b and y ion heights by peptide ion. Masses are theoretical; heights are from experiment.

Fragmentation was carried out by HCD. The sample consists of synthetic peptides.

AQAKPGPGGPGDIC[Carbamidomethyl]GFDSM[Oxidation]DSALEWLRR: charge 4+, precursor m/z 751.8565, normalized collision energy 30
1. 175.119 [23] y1
2. 200.103 [66] b2
3. 271.140 [25] b3
4. 315.695 [5] y4^2+
5. 399.235 [5] b4
6. 515.793 [41] y8^2+
7. 517.257 [13] b12^2+
8. 573.307 [6] y9^2+
9. 573.799 [7] b13^2+
10. 620.279 [5] y15^3+
11. 630.383 [9] y4
12. 682.325 [4] b15^2+
13. 690.340 [55] y11^2+
14. 747.674 [18] y19^3+
15. 747.854 [22] y12^2+
16. 764.405 [21] b9
17. 813.372 [3] b17^2+
18. 818.039 [8] y22^3+
19. 821.388 [22] y13^2+
20. 837.046 [5] y23^3+
21. 849.899 [80] y14^2+
22. 869.397 [48] y24^3+
23. 912.095 [9] y25^3+
24. 918.479 [6] b11
25. 929.914 [82] y15^2+
26. 930.406 [100] b19^2+
27. 935.774 [11] y26^3+
28. 986.456 [24] y16^2+
29. 1030.579 [12] y8
30. 1033.506 [31] b12
31. 1043.970 [8] y17^2+
32. 1072.480 [13] y18^2+
33. 1121.007 [9] y19^2+
34. 1146.590 [11] b13
35. 1178.028 [5] y21^2+
36. 1226.555 [6] y22^2+
37. 1255.065 [4] y23^2+
38. 1303.592 [5] y24^2+

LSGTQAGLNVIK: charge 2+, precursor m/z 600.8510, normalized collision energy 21
1. 147.113 [73] y1
2. 201.123 [100] b2
3. 260.197 [48] y2
4. 359.193 [21] b4
5. 472.282 [28] y9^2+
6. 473.308 [28] y4
7. 487.251 [42] b5
8. 500.793 [29] y10^2+
9. 544.309 [50] y11^2+
10. 558.288 [49] b6
11. 643.414 [100] y6
12. 714.451 [91] y7
13. 842.509 [81] y8
14. 1000.579 [76] y10
15. 1054.589 [27] b11
16. 1087.611 [32] y11

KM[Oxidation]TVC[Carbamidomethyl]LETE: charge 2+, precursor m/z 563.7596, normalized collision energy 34
1. 148.060 [77] y1
2. 238.631 [1] b4^2+
3. 249.108 [100] y2
4. 276.138 [5] b2
5. 318.646 [11] b5^2+
6. 375.188 [1] b6^2+
7. 377.185 [4] b3
8. 378.151 [2] y3
9. 439.709 [1] b7^2+
10. 476.254 [15] b4
11. 490.233 [3] b8^2+
12. 491.235 [1] y4
13. 636.284 [23] b5
14. 651.265 [1] y5
15. 749.368 [17] b6
16. 878.411 [15] b7
17. 979.459 [2] b8

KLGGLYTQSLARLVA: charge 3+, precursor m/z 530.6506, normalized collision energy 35
1. 189.123 [18] y2
2. 242.186 [7] b2
3. 299.208 [2] b3
4. 302.207 [2] y3
5. 316.692 [2] b6^2+
6. 321.719 [3] y6^2+
7. 356.229 [5] b4
8. 367.216 [13] b7^2+
9. 429.264 [3] y8^2+
10. 431.245 [4] b8^2+
11. 458.309 [12] y4
12. 469.313 [43] b5
13. 474.761 [5] b9^2+
14. 529.346 [85] y5
15. 632.377 [52] b6
16. 642.430 [45] y6
17. 644.872 [40] b12^2+
18. 701.414 [35] b13^2+
19. 729.462 [100] y7
20. 733.424 [18] b7
21. 750.948 [9] b14^2+
22. 857.520 [21] y8
23. 861.483 [9] b8
24. 948.515 [9] b9
25. 958.568 [2] y9

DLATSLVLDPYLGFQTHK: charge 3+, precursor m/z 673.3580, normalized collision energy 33
1. 147.113 [7] y1
2. 229.118 [100] b2
3. 300.155 [33] b3
4. 359.188 [2] y6^2+
5. 385.219 [9] y3
6. 401.203 [5] b4
7. 415.730 [4] y7^2+
8. 488.235 [3] b5
9. 497.261 [2] y8^2+
10. 513.278 [7] y4
11. 545.788 [65] y9^2+
12. 601.319 [3] b6
13. 603.301 [14] y10^2+
14. 659.843 [12] y11^2+
15. 660.346 [18] y5
16. 700.388 [4] b7
17. 709.377 [12] y12^2+
18. 717.368 [57] y6
19. 765.919 [4] y13^2+
20. 809.435 [6] y14^2+
21. 830.452 [29] y7
22. 859.959 [4] y15^2+
23. 895.478 [5] y16^2+
24. 993.515 [11] y8
25. 1090.568 [94] y9
26. 1205.595 [32] y10
27. 1318.679 [29] y11
28. 1417.747 [6] y12

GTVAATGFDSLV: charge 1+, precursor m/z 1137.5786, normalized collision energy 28
1. 159.076 [8] b2
2. 231.170 [13] y2
3. 258.145 [28] b3
4. 318.202 [9] y3
5. 329.182 [69] b4
6. 400.219 [83] b5
7. 433.229 [8] y4
8. 501.267 [66] b6
9. 558.288 [64] b7
10. 580.298 [14] y5
11. 637.319 [28] y6
12. 705.357 [78] b8
13. 738.367 [100] y7
14. 809.404 [41] y8
15. 820.384 [63] b9
16. 880.441 [23] y9
17. 907.416 [71] b10
18. 1020.500 [50] b11

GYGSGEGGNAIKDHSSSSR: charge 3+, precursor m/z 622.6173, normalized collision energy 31
1. 221.092 [19] b2
2. 278.114 [8] b3
3. 330.657 [2] y6^2+
4. 365.146 [2] b4
5. 436.215 [2] y4
6. 452.218 [4] y8^2+
7. 523.247 [5] y5
8. 601.300 [3] y11^2+
9. 629.810 [9] y12^2+
10. 658.321 [41] y13^2+
11. 660.306 [8] y6
12. 672.302 [2] b14^2+
13. 722.842 [12] y14^2+
14. 751.353 [43] y15^2+
15. 775.333 [7] y7
16. 794.869 [24] y16^2+
17. 823.380 [100] y17^2+
18. 903.428 [7] y8
19. 1016.512 [2] y9